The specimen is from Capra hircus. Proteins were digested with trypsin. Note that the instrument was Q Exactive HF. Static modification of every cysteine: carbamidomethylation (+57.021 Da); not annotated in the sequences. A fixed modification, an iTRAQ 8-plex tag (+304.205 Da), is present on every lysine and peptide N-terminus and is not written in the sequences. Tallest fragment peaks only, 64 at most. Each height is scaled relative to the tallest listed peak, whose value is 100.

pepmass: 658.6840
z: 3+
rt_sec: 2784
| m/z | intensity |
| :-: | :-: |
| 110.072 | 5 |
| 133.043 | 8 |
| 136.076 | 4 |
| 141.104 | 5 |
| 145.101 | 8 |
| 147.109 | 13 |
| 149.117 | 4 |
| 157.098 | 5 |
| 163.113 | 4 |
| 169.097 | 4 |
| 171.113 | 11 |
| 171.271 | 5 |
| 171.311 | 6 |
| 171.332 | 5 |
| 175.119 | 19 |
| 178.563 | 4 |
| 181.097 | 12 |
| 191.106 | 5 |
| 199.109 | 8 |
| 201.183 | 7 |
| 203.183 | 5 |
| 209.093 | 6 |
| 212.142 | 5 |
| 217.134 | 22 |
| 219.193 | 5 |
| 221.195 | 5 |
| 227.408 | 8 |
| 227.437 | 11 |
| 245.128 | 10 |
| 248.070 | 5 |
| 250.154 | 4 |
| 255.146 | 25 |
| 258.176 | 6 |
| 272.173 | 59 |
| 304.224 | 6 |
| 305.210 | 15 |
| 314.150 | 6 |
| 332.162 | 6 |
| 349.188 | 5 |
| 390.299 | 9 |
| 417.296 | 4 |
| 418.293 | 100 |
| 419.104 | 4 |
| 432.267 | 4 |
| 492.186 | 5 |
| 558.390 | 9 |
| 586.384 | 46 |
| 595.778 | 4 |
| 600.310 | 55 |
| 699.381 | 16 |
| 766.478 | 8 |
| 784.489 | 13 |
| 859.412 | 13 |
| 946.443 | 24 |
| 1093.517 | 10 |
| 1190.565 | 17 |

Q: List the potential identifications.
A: LPAPTPFSCVGAAEPR
Estimated probability: 99%

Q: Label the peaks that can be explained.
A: imm(C(cam)) 133.043 | int PA-CO 141.104 | int VG 157.098 | int PA 169.097 | int PT-CO 171.113 | y1 175.119 | int PT-H2O 181.097 | int PT 199.109 | int PF-CO 217.134 | int PF 245.128 | int SC 248.070 | y2-NH3 255.146 | y2 272.173 | int PFS-H2O 314.150 | int PFS 332.162 | a1 390.299 | b1 418.293 | a3 558.390 | b3 586.384 | y11 2+ 595.778 | y6 600.310 | y7 699.381 | b5-H2O 766.478 | b5 784.489 | y8 859.412 | y9 946.443 | y10 1093.517 | y11 1190.565

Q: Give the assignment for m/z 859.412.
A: Peak m/z 859.412 -> y8: the last 8 residues (CVGAAEPR), charge 1+.

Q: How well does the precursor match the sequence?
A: Theory gives m/z 658.6855; the error is then -2.3 ppm.

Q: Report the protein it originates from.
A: Mitochondrial Rho GTPase (A0A8C2PBJ5), residues 530 to 545; it is shared, with other genes numbering 1.